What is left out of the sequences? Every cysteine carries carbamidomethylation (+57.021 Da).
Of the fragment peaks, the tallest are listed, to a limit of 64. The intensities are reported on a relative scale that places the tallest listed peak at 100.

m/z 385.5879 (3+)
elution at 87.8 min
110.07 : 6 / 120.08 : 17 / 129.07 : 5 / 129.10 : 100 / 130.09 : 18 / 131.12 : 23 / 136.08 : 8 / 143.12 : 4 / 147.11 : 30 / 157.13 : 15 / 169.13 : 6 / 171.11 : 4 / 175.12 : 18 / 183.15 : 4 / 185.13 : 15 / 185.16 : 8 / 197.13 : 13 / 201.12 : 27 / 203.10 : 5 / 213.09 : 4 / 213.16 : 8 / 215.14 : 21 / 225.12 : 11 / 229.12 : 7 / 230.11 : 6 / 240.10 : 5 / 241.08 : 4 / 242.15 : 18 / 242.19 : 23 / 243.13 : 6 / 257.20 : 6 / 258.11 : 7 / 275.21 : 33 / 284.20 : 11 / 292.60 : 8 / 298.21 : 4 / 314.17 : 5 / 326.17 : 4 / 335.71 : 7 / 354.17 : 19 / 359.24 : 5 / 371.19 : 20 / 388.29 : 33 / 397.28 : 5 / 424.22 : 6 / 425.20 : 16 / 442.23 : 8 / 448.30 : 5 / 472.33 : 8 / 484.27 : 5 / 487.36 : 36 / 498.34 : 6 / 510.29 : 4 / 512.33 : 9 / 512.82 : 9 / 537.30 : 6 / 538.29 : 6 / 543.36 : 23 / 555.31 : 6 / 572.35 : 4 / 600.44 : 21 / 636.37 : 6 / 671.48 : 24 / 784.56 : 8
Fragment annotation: 147.11 = y1; 275.21 = y2; 388.29 = y3; 487.36 = y4; 600.44 = y5; 671.48 = y6; 784.56 = y7; 242.15 = b2; 371.19 = b3; 484.27 = b4; 555.31 = b5; 129.10 = y1-H2O; 130.09 = y1-NH3; 257.20 = y2-H2O; 448.30 = y8-H2O^2; 512.33 = y9-H2O^2; 512.82 = y9-NH3^2; 225.12 = b2-NH3; 354.17 = b3-NH3; 537.30 = b5-H2O; 538.29 = b5-NH3; 284.20 = int ALV; 298.21 = int LAL; 314.17 = int ELA; 397.28 = int LALV; 442.23 = int QELA
Peptide: LQELALVLKK
Confidence: 99%
Modifications: none | Precursor error: -1.4 ppm | Intensity explained: 56% | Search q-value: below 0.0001 | From protein: Transmembrane protein 120A (Tmem120a, Q8C1E7) | Protein positions: 58-67 | Protein's organism: Mus musculus | Precursor neutral mass: 1153.742 Da

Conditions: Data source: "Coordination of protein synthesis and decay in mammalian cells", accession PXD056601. The sample was obtained from Mus musculus. Proteolysis: trypsin. For these measurements the instrument was Orbitrap Exploris 480 and fragmentation was done by HCD.